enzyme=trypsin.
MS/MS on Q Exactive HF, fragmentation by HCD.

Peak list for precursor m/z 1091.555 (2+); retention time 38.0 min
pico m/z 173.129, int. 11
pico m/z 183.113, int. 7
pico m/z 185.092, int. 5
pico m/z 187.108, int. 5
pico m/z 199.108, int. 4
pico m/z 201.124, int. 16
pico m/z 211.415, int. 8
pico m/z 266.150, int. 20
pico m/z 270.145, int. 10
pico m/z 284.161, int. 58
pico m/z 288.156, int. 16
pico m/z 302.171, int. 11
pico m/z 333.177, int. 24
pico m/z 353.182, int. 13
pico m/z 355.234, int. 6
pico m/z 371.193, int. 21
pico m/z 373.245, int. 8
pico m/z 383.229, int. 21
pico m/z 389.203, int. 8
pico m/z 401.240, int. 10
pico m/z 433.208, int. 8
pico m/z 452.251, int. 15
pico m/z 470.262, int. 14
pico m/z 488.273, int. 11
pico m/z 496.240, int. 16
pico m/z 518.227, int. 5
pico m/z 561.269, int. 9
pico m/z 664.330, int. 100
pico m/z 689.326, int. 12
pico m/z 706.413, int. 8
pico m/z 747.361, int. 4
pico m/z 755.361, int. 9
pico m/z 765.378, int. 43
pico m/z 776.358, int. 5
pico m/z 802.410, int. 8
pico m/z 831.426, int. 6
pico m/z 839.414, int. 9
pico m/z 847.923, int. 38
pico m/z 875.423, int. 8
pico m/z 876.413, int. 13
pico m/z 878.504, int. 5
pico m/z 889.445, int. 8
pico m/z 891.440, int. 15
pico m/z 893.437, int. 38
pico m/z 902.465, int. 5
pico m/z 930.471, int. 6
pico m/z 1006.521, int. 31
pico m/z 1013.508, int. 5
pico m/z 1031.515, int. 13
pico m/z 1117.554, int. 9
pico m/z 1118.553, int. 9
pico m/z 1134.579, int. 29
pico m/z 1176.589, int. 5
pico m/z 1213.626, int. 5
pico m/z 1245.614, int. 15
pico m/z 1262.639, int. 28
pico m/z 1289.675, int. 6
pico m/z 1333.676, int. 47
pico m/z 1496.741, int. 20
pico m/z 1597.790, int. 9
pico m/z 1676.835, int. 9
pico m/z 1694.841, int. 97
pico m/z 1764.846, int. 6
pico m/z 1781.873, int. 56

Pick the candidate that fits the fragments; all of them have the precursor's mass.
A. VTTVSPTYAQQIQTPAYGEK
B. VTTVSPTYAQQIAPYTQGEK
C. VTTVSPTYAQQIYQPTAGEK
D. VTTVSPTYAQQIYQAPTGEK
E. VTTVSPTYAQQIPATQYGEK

The answer is A. Match counts for b and y ions: 21 for A, 18 for B, 18 for C, 18 for D and 19 for E.

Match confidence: confident, 99%
Fragment ions: 173.129 a2+, 183.113 b2-H2O+, 185.092 int(SP), 187.108 int(VS), 199.108 int(PT), 201.124 b2+, 270.145 int(TPA), 284.161 b3-H2O+, 288.156 int(TVS), 302.171 b3+, 333.177 y3+, 373.245 a4+, 383.229 b4-H2O+, 389.203 int(TTVS), 401.240 b4+, 433.208 int(PTYA), 470.262 b5-H2O+, 488.273 b5+, 496.240 y4+, 518.227 int(PAYGE), 561.269 int(PTYAQ), 664.330 y6+, 689.326 int(PTYAQQ), 747.361 y7-H2O+, 765.378 y7+, 831.426 b8-H2O+, 839.414 y15-NH3++, 847.923 y15++, 875.423 y8-H2O+, 876.413 y8-NH3+, 891.440 y16++, 893.437 y8+, 902.465 b9-H2O+, 1006.521 y9+, 1031.515 b10-NH3+, 1117.554 y10-NH3+, 1118.553 y10-NH3+ isotope, 1134.579 y10+, 1176.589 b11+, 1245.614 y11-NH3+, 1262.639 y11+, 1289.675 b12+, 1333.676 y12+, 1496.741 y13+, 1597.790 y14+, 1676.835 y15-H2O+, 1694.841 y15+, 1764.846 y16-NH3+, 1781.873 y16+